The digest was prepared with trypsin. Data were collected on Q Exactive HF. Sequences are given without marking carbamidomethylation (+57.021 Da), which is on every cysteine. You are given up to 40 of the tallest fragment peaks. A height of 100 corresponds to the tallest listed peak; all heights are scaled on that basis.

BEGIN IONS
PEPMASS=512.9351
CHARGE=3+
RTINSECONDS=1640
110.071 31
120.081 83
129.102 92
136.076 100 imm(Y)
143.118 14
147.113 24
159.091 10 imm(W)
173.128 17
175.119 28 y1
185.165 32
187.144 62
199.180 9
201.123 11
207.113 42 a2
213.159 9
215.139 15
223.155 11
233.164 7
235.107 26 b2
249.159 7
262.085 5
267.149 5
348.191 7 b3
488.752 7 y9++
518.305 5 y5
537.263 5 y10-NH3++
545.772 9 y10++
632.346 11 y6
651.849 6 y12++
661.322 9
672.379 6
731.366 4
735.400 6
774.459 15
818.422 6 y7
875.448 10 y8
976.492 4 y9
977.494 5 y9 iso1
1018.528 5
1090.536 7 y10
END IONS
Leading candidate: AYLVNTGWNGTGKR
Match confidence: 99%
Theoretical neutral mass: 1535.7845 Da
Mass error: -0.7 ppm
Share of listed intensity explained: 37%
Bonds covered: 9 of 13
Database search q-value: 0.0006
Measured neutral mass: 1535.783 Da
Residues the ladder does not order: A1-Y2, G10-K13